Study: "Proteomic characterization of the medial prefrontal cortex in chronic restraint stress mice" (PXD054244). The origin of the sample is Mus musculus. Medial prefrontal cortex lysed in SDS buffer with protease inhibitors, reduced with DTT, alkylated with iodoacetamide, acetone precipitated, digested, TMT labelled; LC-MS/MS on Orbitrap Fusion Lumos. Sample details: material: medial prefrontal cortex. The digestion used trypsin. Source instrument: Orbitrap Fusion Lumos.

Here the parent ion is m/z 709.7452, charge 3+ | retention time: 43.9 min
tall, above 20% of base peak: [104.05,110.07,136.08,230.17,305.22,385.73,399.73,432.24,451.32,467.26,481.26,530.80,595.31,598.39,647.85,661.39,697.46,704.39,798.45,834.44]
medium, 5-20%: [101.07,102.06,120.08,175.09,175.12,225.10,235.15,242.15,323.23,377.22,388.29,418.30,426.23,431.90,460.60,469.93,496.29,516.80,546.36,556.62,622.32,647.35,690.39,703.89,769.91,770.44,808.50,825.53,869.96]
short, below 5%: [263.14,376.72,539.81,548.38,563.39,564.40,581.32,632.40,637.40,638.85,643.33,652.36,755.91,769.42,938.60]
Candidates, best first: {"(+304.21)-LQDHYVELQVFK(+304.21)": "high, 99%"}
Formula: C87[13C]14H157N19[15N]4O26
Precursor error: +5.5 ppm
Matched intensity: 54%
Cleavages seen: 10 of 11
Species: Mus musculus
Fragment ions:
m/z 399.73: b4++
m/z 110.07: imm. H
m/z 661.39: b3+
m/z 136.08: imm. Y
m/z 451.32: y1+
m/z 481.26: b5++
m/z 598.39: y2+
m/z 798.45: b4+
m/z 595.31: b7++
m/z 697.46: y3+
m/z 530.80: b6++
m/z 305.22: intact tag
m/z 120.08: imm. F
m/z 242.15: internal LQ
m/z 418.30: b1+
m/z 546.36: b2+
m/z 235.15: internal YV-CO
m/z 101.07: imm. Q
m/z 808.50: y4-NH3+
m/z 102.06: imm. E
m/z 263.14: internal YV
m/z 938.60: y5+